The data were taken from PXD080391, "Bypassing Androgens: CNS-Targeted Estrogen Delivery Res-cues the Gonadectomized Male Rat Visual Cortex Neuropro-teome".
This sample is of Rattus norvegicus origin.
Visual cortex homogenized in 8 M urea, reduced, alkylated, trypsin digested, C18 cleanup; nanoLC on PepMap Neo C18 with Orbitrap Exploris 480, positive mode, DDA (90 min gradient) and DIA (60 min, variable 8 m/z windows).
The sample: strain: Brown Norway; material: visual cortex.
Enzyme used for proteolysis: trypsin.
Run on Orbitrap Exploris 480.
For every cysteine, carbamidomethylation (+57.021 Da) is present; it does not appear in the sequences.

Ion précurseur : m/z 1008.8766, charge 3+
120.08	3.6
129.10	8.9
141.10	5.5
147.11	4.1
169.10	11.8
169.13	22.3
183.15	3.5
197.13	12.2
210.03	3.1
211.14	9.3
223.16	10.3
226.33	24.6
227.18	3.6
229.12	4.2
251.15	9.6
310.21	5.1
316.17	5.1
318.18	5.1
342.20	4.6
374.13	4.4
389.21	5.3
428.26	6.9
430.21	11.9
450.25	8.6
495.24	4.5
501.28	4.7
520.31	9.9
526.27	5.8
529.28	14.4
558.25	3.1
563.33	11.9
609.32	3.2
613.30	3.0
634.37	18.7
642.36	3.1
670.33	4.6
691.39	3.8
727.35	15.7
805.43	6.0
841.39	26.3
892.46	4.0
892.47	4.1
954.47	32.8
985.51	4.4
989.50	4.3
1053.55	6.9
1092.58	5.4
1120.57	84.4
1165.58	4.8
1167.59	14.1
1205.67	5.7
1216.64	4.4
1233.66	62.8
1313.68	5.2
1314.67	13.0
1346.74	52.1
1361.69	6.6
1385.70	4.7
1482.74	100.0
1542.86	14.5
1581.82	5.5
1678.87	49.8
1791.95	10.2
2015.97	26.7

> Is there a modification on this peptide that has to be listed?
No, none.

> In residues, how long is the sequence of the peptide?
Its length is 30 residues.

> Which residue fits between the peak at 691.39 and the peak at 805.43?
Gap of 114.04 observed, consistent with residue mass 114.04 for asparagine (N).

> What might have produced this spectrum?
HIAQLAGNSDLILPVPAFNVINGGSHAGNK (confident)

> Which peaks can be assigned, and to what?
imm(F): 120.08
y1-H2O: 129.10
internal-PA-CO: 141.10
y1: 147.11
internal-PA: 169.10
internal-PV-CO: 169.13
internal-LP-CO: 183.15
internal-PV: 197.13
internal-LP: 211.14
a2: 223.16
internal-LI: 227.18
internal-DL: 229.12
b2: 251.15
internal-LPV: 310.21
internal-PAF: 316.17
y3: 318.18
internal-DLI: 342.20
internal-GNSD: 374.13
y4: 389.21
internal-PAFN: 430.21
b4: 450.25
b10-H2O^2+: 495.24
y5: 526.27
internal-PAFNV: 529.28
b5: 563.33
y6: 613.30
b6: 634.37
internal-PAFNVI: 642.36
y7: 670.33
b7: 691.39
y8: 727.35
b8: 805.43
y9: 841.39
b9: 892.46
y10: 954.47
y11: 1053.55
a11: 1092.58
b11: 1120.57
y12: 1167.59
a12: 1205.67
b12: 1233.66
y13: 1314.67
b13: 1346.74
y14: 1385.70
y15: 1482.74
b15: 1542.86
y16: 1581.82
y17: 1678.87
y18: 1791.95